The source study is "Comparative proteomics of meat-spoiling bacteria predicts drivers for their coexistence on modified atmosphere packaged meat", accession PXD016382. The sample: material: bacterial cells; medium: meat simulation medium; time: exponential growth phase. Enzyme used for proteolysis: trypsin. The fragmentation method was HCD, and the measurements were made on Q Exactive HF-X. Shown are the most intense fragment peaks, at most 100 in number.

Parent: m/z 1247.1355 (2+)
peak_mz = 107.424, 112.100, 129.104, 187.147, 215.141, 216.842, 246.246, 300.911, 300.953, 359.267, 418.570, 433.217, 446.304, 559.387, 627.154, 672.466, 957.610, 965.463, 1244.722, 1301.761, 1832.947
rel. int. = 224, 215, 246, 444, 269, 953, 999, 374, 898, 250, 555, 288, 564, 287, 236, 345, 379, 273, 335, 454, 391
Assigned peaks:
359.267  y3
446.304  y4
559.387  y5
672.466  y6
957.610  y9
1244.722  y11
1301.761  y12
1832.947  y17
215.141  b2
433.217  b4
129.104  y1-H2O
187.147  a2
Sequence: TIAM[+15.9949]LDGSEEEGWTGEVLLSVLK
Probability: 0.90
Modified residues: oxidation on M4
Molecular formula: C109H177N25O39S
Backbone bonds with an ion: 10 of 22
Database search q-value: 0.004
Source protein: Uncharacterized protein (CKN69_13170, A0A2R8A294)
Location: 75-97
Taxon: Carnobacterium divergens